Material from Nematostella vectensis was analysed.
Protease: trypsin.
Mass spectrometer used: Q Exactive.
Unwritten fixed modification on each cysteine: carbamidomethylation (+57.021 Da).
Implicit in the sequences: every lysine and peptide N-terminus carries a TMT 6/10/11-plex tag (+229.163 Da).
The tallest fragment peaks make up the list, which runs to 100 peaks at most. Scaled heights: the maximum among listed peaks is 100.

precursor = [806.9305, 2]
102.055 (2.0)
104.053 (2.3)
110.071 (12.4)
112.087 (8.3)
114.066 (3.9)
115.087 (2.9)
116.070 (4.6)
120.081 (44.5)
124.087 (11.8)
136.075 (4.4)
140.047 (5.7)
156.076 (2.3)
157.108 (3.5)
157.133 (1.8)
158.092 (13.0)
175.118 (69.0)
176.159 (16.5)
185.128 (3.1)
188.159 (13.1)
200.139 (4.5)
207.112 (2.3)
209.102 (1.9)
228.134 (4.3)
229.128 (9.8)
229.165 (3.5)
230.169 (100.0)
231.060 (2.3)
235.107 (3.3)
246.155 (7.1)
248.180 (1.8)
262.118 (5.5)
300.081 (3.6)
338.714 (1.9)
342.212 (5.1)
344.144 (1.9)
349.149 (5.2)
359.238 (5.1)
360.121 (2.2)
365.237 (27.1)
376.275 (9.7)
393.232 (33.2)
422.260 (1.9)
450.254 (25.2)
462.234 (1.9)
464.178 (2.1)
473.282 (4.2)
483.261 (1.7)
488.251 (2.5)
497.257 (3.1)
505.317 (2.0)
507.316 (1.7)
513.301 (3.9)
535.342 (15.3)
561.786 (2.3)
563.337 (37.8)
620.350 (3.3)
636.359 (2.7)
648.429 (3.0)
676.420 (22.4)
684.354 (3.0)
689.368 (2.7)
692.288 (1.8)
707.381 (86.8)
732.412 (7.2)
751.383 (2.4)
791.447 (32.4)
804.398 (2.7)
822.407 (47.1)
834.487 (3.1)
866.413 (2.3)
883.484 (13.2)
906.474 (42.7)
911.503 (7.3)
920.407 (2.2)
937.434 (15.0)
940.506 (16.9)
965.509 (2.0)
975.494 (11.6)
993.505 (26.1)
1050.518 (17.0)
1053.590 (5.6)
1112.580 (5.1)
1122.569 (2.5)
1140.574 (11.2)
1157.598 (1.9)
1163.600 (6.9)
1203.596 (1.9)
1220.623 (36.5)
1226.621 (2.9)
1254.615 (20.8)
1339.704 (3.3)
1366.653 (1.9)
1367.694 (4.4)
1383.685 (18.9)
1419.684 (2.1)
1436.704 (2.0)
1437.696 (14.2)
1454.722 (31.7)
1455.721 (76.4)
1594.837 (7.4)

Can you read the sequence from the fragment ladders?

With m/z 806.9305 and charge 2+, the precursor has a neutral mass of 1611.846 Da.

y series (read from the C-terminus; start 19.018, water plus a proton):
y1 175.118: +156.100 = R
y2 246.155: +71.037 = A
y3 359.238: +113.083 = L/I
y4 473.282: +114.044 = N
y5 620.350: +147.068 = F
y6 707.381: +87.031 = S
y7 822.407: +115.026 = D
y8 937.434: +115.027 = D
y9 1050.518: +113.084 = L/I
y10 1163.600: +113.082 = L/I
y11 1220.623: +57.023 = G
Mass difference, last y ion to MH+: 392.23 = Y with the terminal +229.16

b series, N-terminal residue first, counted from a proton (1.007):
b1 393.232: +392.225 = Y with the terminal +229.16
b2 450.254: +57.022 = G
b3 563.337: +113.083 = L/I
b4 676.420: +113.083 = L/I
b5 791.447: +115.027 = D
b6 906.474: +115.027 = D
b7 993.505: +87.031 = S
b8 1140.574: +147.069 = F
b9 1254.615: +114.041 = N
b10 1367.694: +113.079 = L/I
Whole peptide (MH+, less water) minus the last b ion: 227.15 = a gap that could be A + R

With a calculated mass of 1611.846 Da, YGLIDDSFNLAR is the matched peptide. The ladders do not distinguish L from I.

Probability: 99%
Peaks accounted for:
intact tag: 230.169
y6: 707.381
y1: 175.118
y7: 822.407
F immonium: 120.081
b6: 906.474
b3: 563.337
y11: 1220.623
b1: 393.232
b5: 791.447
a1: 365.237
b7: 993.505
b2: 450.254
b4: 676.420
b9: 1254.615
y9: 1050.518
a3: 535.342
y8: 937.434
y1-17: 158.092
b7-18: 975.494
b8: 1140.574
y2-17: 229.128
R-17 immonium: 112.087
y2: 246.155
y10: 1163.600
internal FN: 262.118
internal SFN: 349.149
y3-17: 342.212
y3: 359.238
a8: 1112.580
internal NL-28: 200.139
Y immonium: 136.075
b10: 1367.694
internal NL: 228.134
y4: 473.282
y1-18: 157.108
y5: 620.350
internal SF: 235.107
a10: 1339.704
internal LA: 185.128
a4: 648.429
a9: 1226.621
y7-18: 804.398
y6-18: 689.368
b8-18: 1122.569
internal DD: 231.060
internal SF-28: 207.112
y8-17: 920.407
internal DSFN: 464.178
a7: 965.509
internal IDD: 344.144
a2: 422.260
internal SFNL: 462.234
y11-17: 1203.596
internal LA-28: 157.133